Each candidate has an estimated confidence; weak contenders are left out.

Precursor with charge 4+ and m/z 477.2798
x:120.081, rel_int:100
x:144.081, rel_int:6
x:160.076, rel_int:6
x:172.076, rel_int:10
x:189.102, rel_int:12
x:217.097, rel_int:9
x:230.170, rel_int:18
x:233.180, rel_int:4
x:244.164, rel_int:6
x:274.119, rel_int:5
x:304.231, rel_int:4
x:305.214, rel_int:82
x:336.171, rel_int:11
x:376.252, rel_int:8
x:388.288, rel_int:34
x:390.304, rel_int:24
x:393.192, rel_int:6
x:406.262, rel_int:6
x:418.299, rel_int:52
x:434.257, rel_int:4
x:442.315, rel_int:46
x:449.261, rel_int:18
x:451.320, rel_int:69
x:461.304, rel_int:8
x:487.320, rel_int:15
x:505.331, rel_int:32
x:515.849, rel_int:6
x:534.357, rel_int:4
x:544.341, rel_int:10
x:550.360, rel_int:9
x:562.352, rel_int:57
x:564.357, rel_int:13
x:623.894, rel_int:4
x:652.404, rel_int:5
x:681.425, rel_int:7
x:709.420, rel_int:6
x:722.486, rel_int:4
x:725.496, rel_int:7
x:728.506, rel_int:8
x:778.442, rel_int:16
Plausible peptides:
1. (+304.21)-LSGFS(+79.97)FK(+304.21)K(+304.21), very strong
Modified residues: a TMTpro tag on the N-terminus, phosphorylation on S5, a TMTpro tag on K7 and a TMTpro tag on K8; Molecular formula: C68[13C]21H144N13[15N]6O23P; Theoretical neutral mass: 1905.0947 Da; Precursor error: -2.4 ppm; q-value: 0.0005; Protein's organism: Homo sapiens; Observed mass: 1905.090 Da
Peak assignments: y1+ at 451.320 | y2++ at 442.315 | y3++ at 515.849 | b1+ at 418.299 | b2+ at 505.331 | b3+ at 562.352 | b4+ at 709.420 | y4-H3PO4++ at 550.360 | y5-H3PO4++ at 623.894 | y6-H3PO4++ at 652.404 | b2-H2O+ at 487.320 | b3-H2O+ at 544.341 | b5-H3PO4+ at 778.442 | a1+ at 390.304 | a3+ at 534.357 | a4+ at 681.425 | imm. F at 120.081 | tag ion at 305.214

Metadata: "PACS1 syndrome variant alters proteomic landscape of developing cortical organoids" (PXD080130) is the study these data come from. The specimen is from Homo sapiens. Organoids were sonicated and digested with trypsin on S-Traps, then labelled in five TMTpro 16-plexes with a pooled reference channel. Peptides were split for high-pH reverse-phase fractionation (8 fractions) and Fe-NTA phosphopeptide enrichment (5 fractions), then analysed on an Orbitrap Fusion Lumos. Sample details: material: cortical organoids. Protease used: trypsin. Run on Orbitrap Fusion Lumos, fragmented with HCD.